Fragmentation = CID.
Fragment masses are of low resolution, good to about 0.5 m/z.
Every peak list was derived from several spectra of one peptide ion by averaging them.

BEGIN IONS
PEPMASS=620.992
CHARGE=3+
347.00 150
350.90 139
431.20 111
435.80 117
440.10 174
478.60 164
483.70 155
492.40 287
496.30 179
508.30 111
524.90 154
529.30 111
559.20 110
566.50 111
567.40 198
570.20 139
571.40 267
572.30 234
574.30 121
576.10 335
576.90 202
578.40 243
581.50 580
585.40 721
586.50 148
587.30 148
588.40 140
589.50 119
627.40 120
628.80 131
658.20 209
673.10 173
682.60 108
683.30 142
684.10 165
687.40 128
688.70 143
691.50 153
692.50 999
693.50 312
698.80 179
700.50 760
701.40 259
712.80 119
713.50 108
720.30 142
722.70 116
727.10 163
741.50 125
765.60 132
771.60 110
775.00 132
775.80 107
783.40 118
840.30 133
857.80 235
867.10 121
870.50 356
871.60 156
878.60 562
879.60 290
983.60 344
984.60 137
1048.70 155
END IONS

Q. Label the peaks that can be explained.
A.
  508.30 y4
  692.50 y6 +SP
  878.60 y7 +W
  440.10 y7++
  496.30 y8++ +L
  682.60 y11++ +ENE
  627.40 b5
  741.50 b6 +N
  870.50 b7 +E
  435.80 b7++
  983.60 b8 +L
  492.40 b8++
  585.40 b9++ +W
  693.50 y6 isotope
  871.60 b7 isotope
  879.60 y7 isotope
  984.60 b8 isotope

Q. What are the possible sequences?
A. LIRDENELWSPYGIR, 0.99

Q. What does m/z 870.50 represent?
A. Peak at m/z 870.50, assigned b7: the first 7 residues (LIRDENE), charge 1+.